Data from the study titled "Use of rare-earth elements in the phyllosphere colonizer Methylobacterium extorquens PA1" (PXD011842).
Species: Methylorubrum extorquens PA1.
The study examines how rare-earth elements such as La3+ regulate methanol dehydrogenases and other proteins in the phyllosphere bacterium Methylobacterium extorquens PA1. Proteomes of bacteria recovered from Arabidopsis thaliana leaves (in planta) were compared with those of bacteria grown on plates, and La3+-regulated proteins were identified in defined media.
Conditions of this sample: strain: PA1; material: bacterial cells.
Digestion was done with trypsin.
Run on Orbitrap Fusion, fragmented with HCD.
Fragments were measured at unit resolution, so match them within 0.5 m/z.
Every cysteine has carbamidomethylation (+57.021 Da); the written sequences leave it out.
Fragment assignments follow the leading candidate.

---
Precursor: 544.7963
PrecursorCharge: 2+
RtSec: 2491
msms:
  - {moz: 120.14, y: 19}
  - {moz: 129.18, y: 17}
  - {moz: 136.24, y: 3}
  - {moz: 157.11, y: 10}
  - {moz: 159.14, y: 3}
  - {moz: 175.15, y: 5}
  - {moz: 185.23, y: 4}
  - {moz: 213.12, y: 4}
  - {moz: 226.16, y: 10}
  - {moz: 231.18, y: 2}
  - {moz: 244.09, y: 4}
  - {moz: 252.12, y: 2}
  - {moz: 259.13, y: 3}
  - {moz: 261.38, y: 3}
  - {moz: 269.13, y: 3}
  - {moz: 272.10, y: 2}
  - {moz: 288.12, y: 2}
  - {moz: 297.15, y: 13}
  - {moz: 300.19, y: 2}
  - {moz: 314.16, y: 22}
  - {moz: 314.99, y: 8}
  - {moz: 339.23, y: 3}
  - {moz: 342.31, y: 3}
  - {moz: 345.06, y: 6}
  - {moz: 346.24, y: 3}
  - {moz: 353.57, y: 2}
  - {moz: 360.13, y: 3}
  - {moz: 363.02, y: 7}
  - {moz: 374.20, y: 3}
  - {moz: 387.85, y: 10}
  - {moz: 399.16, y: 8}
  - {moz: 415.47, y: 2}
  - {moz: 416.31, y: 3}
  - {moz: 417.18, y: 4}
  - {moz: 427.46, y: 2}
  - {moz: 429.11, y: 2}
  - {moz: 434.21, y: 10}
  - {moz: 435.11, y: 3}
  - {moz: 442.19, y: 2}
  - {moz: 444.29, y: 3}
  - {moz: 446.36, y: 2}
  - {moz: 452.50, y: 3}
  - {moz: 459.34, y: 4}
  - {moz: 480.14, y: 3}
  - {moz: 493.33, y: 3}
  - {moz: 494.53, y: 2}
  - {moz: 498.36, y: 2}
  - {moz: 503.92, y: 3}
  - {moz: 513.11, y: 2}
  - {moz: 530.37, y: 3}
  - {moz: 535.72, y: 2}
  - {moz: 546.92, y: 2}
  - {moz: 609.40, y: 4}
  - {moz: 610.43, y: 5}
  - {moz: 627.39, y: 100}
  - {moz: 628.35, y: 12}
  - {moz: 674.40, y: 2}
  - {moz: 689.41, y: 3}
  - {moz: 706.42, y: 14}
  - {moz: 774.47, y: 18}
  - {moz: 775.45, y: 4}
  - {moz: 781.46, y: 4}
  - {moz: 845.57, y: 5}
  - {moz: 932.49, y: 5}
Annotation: 175.15 [y1 +R] | 459.34 [y4 +AVN] | 530.37 [y5 +A] | 627.39 [y6 +P] | 314.16 [y6^2] | 774.47 [y7 +F] | 387.85 [y7^2] | 932.49 [y9 +SA] | 157.11 [b2 +GV] | 244.09 [b3 +S] | 272.10 [y2-NH3] | 609.40 [y6-H2O] | 610.43 [y6-NH3] | 226.16 [b3-H2O] | 297.15 [b4-H2O] | 444.29 [b5-H2O] | 129.18 [a2] | 434.21 [a5] | 120.14 [F immonium] | 628.35 [y6 iso1] | 775.45 [y7 iso1]
Proposed peptide: GVSAFPAAVNR
Match confidence: 99%
Modified residues: none
Molecular formula: C48H77N15O14
Monoisotopic mass: 1087.5774 Da
Precursor neutral mass: 1087.578 Da
Residues whose order the peaks leave open: G1-V2, A8-N10